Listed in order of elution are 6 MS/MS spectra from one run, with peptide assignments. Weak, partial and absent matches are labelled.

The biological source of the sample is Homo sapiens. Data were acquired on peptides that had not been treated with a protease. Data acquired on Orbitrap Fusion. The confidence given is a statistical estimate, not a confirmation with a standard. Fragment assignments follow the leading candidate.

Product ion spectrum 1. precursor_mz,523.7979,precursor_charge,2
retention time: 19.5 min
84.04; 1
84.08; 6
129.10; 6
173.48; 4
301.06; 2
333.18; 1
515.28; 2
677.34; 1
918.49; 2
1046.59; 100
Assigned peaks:
  333.18 y3 +QSV
  677.34 y6 +KSE
  918.49 y8 +LQ
  515.28 parent-NH3 2+
  1046.59 parent
  84.04 immonium E-H2O
  84.08 immonium K-NH3
Likeliest peptide: KLQKSEQSV
Estimated confidence: uncertain, 60%
Could also be: KQLSKEKDA - outside chance, 30%
More than one sequence is compatible with the scan.
Observed mass: 1045.581 Da

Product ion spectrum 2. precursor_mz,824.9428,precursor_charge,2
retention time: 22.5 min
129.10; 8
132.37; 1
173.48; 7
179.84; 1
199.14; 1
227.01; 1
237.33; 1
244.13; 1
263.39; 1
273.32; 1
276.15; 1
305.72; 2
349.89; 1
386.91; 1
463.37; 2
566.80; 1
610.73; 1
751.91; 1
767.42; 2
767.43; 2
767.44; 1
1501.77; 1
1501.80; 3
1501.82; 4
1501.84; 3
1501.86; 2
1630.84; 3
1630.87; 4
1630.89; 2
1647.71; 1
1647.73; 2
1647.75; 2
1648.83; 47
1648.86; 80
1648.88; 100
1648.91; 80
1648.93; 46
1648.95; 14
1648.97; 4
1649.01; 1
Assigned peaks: nothing assigned
Likeliest peptide: unknown
Observed mass: 1647.871 Da

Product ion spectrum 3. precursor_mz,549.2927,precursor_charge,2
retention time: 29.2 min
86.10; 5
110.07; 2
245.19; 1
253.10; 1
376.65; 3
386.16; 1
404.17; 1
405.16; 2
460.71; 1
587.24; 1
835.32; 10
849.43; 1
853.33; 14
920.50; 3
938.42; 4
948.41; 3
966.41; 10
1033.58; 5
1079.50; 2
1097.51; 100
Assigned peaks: nothing assigned
Likeliest peptide: no peptide assigned
Observed mass: 1096.571 Da

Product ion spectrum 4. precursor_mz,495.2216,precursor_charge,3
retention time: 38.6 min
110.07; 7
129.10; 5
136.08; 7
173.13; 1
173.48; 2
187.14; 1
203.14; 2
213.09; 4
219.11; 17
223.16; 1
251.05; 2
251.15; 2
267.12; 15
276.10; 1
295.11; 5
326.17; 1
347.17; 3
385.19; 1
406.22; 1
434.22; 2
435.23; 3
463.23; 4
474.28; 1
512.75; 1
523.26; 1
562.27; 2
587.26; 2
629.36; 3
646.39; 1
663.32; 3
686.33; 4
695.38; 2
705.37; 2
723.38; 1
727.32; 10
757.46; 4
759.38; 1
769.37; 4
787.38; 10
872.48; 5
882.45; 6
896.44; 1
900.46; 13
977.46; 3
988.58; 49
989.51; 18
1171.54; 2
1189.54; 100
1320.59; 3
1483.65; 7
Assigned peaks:
  727.32 y7
  977.46 y9 +LH
  1189.54 y11 +PD
  1320.59 y12 +M
  295.11 b2 +YM
  276.10 y2-H2O
  663.32 y7-CH4SO
  1171.54 y11-H2O
  267.12 a2
  1483.65 parent
  213.09 internal PD
  223.16 internal LH-CO
  251.15 internal LH
  326.17 internal PDL
  434.22 internal PAAGH
  463.23 internal PDLH
  562.27 internal PAAGHQ
  110.07 immonium H
  136.08 immonium Y
Likeliest peptide: YMPDLHPAAGHQM(+15.99)
Estimated confidence: probable, 85%
Could also be: none close
Intensity explained: 52%
Bonds covered: 4 of 12
Species: Homo sapiens
Observed mass: 1482.643 Da

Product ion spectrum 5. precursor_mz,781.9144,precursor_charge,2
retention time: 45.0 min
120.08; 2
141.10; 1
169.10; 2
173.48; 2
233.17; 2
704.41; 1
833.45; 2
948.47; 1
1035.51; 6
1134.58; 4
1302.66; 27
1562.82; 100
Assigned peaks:
  704.41 y6
  833.45 y7 +E
  948.47 y8 +D
  1035.51 y9 +S
  1134.58 y10 +V
  1302.66 y12 +PA
  233.17 a2
  1562.82 parent
  120.08 immonium F
Likeliest peptide: FLPAVSDENSKRLS
Estimated confidence: probable, 90%
Could also be: none close
Intensity explained: 96%
Bonds covered: 6 of 13
Species: Homo sapiens
Observed mass: 1561.814 Da

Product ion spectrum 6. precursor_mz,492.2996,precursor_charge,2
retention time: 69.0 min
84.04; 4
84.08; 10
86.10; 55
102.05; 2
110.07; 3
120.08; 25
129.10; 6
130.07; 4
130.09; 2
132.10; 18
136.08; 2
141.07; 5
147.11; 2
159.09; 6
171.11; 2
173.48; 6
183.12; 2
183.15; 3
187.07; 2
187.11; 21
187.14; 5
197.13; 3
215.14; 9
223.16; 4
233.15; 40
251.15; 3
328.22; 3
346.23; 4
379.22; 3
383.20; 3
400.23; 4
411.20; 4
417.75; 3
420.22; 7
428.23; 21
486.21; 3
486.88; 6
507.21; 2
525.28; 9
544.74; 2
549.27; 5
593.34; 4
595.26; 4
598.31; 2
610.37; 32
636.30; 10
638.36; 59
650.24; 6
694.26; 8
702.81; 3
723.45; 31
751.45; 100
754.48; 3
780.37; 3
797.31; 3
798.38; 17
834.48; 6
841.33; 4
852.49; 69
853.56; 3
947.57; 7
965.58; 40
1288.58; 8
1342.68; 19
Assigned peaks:
  132.10 y1 +L
  233.15 y2 +T
  346.23 y3 +L
  428.23 b4
  525.28 b5 +P
  638.36 b6 +L
  751.45 b7 +L
  852.49 b8 +T
  215.14 y2-H2O
  328.22 y3-H2O
  411.20 b4-NH3
  834.48 b8-H2O
  417.75 b8-H2O 2+
  400.23 a4
  610.37 a6
  723.45 a7
  84.04 immonium E-H2O
  86.10 immonium L/I
  102.05 immonium E
Likeliest peptide: RAAEPLLTL
Estimated confidence: probable, 95%
Could also be: none close
Intensity explained: 62%
Bonds covered: 5 of 8
Species: Homo sapiens
Observed mass: 982.585 Da